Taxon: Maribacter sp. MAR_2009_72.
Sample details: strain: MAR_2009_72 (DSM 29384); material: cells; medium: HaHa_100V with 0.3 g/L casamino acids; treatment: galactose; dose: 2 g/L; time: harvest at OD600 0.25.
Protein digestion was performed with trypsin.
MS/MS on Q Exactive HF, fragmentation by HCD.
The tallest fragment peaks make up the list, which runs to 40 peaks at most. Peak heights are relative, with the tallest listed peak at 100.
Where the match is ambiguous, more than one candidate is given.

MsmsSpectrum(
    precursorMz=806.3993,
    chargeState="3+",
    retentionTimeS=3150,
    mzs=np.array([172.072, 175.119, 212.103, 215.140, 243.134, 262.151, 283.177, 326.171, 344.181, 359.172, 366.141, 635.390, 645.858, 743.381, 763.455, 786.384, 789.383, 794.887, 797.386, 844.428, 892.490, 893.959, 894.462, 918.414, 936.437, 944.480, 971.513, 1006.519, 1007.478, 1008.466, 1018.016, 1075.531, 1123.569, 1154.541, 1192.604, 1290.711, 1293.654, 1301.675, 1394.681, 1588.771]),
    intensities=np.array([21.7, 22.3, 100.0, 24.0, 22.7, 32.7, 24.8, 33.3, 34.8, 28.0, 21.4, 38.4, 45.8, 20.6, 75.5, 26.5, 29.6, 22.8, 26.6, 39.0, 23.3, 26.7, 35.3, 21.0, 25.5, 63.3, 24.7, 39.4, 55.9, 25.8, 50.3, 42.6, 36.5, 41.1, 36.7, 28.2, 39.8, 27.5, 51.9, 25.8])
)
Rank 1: GNPNFTVVGHTTGENEGAFLISR (firm)
Formula: C105H161N31O35 | Calculated mass: 2416.1771 Da | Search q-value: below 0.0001 | Order not shown by the fragments: G1-N2, P3-N4, G9-H10, G13-E14, G17-A18, F19-I21
Fragment assignments: b2 at 172.07; y1 at 175.12; int(NP) at 212.10; y2 at 262.15; int(PNF) at 359.17; b4-NH3 at 366.14; y5 at 635.39; y7 at 763.46; y15-NH3++ at 786.38; y15++ at 794.89; y16++ at 844.43; y8 at 892.49; y17++ at 893.96; y17++ M+1 at 894.46; y18++ at 944.48; y9 at 1006.52; y19++ at 1018.02; y21++ at 1123.57; y11 at 1192.60; y12 at 1293.65; y13 at 1394.68; y15 at 1588.77